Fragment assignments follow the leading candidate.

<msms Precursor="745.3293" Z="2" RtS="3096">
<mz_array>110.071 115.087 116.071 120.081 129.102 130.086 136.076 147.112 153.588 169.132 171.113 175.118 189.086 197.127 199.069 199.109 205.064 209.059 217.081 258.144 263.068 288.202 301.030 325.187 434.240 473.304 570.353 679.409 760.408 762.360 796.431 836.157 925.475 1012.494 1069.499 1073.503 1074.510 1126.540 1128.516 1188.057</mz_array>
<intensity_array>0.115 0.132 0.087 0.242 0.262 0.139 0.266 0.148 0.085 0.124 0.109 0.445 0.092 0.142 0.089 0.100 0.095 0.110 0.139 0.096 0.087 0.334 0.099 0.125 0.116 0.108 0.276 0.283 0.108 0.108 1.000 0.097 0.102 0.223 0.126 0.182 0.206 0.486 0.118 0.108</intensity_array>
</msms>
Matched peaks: 120.081 = F immonium, 136.076 = Y immonium, 171.113 = internal PT-28, 175.118 = y1, 189.086 = a2, 199.069 = b2-18, 199.109 = internal PT, 205.064 = internal M[Oxidation]G, 217.081 = b2, 263.068 = internal DM[Oxidation], 288.202 = y2, 796.431 = y6, 925.475 = y7, 1012.494 = y8, 1126.540 = y10
Proposed peptide: TDM[Oxidation]GGSEPTYFLR [secure, 99%]
Monoisotopic mass: 1488.6555 Da; Precursor error: -7.7 ppm; Matched intensity: 52%; Bond coverage: 7 of 12; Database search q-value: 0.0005; Source protein: gamma-glutamyl-gamma-aminobutyrate hydrolase (NITMOv2_0185, A0A0K2G6R9); Protein positions: 17-29; Protein's organism: Nitrospira moscoviensis; Precursor neutral mass: 1488.644 Da; Residues whose order the peaks leave open: T1-D2, P8-F11

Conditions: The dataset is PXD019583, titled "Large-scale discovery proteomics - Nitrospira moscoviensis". In terms of species, the sample is from Nitrospira moscoviensis. The sample: run type: fraction series; strain: M-1; genome: NZ_CP011801.1; material: cells; medium: NOB mineral salts medium with nitrite; setting: membrane bioreactor, steady state; extract: soluble protein fraction, high pH reversed-phase fractionated; fraction: high pH fraction 3. Proteolysis was carried out with trypsin. Spectra from Q Exactive.